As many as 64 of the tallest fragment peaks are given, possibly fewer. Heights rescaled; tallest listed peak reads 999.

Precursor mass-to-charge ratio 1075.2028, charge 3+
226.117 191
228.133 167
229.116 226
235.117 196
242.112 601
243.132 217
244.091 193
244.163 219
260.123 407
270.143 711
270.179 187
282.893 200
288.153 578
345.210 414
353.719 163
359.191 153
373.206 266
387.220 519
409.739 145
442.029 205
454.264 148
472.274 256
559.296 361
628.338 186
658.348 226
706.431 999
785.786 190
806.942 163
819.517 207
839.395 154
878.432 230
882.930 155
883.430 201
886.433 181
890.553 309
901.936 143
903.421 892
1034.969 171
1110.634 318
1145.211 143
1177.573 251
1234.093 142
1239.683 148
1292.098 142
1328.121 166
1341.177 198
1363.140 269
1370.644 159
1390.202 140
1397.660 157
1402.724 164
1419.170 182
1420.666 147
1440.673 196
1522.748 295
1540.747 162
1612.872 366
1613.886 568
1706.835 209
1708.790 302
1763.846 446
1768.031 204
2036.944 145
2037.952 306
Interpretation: SSIVIAADESTISWGPSPTFGELGYGDNKPK
Confidence: 0.90
Mods: none
Explained intensity: 31%
Taxon: Sparus aurata
Precursor neutral mass: 3222.587 Da
Stretches of unproven order: S1-I3, I5-D8, S10-I12, S13-W14, P16-S17, P18-F20, G21-L23, G24-Y25, G26-K29, P30-K31
Peaks accounted for: b3-H2O = 270.143, internal-GPS = 242.112, b3 = 288.153, b4 = 387.220, y17 = 1763.846, y19 iso1 = 2037.952, y14 = 1522.748, y11 = 1177.573, y8 = 878.432, y6 = 658.348, y2 = 244.163, y16 = 1706.835, y27^2 = 1419.170, b9 = 886.433, y19 = 2036.944, y23^2 = 1234.093

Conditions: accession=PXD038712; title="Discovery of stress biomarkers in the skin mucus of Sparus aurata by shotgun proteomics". Organism(s): Sparus aurata. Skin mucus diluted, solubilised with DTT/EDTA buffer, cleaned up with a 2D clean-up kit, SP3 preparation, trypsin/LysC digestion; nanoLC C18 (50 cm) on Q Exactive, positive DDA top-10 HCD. Recorded for this sample: material: skin mucus; treatment: hypoxia. Peptides were generated by digestion with trypsin. Mass spectrometer used: Q Exactive.